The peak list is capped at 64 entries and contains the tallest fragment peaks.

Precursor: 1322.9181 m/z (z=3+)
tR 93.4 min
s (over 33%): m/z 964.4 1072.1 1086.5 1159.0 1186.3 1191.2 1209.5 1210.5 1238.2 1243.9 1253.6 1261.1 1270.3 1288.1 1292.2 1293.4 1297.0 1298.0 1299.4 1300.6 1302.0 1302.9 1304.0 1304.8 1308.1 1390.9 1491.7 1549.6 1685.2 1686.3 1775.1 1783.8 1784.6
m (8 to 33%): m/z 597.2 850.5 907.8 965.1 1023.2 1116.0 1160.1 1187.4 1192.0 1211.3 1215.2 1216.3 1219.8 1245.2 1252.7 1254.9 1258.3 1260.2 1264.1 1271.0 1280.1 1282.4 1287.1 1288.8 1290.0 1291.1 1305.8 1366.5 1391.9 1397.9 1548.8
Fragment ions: y9 1023.2, y10 1186.3, y11 1299.4, y16^2 907.8, y22^2 1260.2, y27^2 1548.8, y29^2 1685.2, b6 597.2, b21^2 1191.2, b22^2 1219.8, b25^2 1390.9, y17^2 or b17^2 964.4, y10 iso1 1187.4
Call: ATEVPVSWDSFNNGDC[Carbamidomethyl]FILDLGNN[Deamidated]IYQWC[Carbamidomethyl]GSGSNK with an M+1 precursor (confidence 0.25) / ATEVPVSWDSFNNGDC[Carbamidomethyl]FILDLGN[Deamidated]N[Deamidated]IYQWC[Carbamidomethyl]GSGSNK (confidence 0.15) / ATEVPVSWDSFNN[Deamidated]GDC[Carbamidomethyl]FILDLGN[Deamidated]NIYQWC[Carbamidomethyl]GSGSNK (confidence 0.05) / ATEVPVSWDSFNN[Deamidated]GDC[Carbamidomethyl]FILDLGNN[Deamidated]IYQWC[Carbamidomethyl]GSGSNK (confidence 0.05)
Observed mass: 3965.732 Da (M+1 peak)

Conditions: Peptides were produced with trypsin as the protease. These are CID spectra. Low-resolution MS/MS; allow 0.5 m/z on fragment masses.